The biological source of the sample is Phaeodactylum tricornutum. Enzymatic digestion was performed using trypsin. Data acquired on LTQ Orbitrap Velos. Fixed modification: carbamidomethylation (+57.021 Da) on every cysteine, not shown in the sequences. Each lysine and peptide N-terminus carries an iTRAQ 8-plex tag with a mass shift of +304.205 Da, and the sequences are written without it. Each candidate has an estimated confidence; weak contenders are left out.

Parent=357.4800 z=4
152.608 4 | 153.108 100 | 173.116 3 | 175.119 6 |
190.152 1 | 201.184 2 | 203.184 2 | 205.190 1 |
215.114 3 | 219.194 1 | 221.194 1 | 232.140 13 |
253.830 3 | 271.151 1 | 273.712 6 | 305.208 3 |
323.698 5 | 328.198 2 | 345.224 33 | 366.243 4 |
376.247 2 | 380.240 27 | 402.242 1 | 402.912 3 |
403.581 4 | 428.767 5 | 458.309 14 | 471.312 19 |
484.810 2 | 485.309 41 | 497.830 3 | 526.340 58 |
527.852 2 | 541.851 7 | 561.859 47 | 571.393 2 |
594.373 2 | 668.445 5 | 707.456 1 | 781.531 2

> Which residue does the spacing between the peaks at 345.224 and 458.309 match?
A gap of 113.085 fits leucine or isoleucine (L/I), residue mass 113.084.

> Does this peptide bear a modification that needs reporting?
No modification to report.

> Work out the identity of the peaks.
175.119: y1 +R
232.140: y2 +G
345.224: y3 +I
173.116: y3^2+
458.309: y4 +I
571.393: y5 +L
668.445: y6 +P
781.531: y7 +I
497.830: y9^2+ +GR
526.340: y10^2+ +G
376.247: b1 +A
323.698: b4^2+ +GGR
380.240: b5^2+ +I
428.767: b6^2+ +P
485.309: b7^2+ +L
541.851: b8^2+ +I
215.114: y2-NH3
328.198: y3-NH3
271.151: int GGR

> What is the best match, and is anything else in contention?
AGGRIPLIIGR
Match probability: 0.90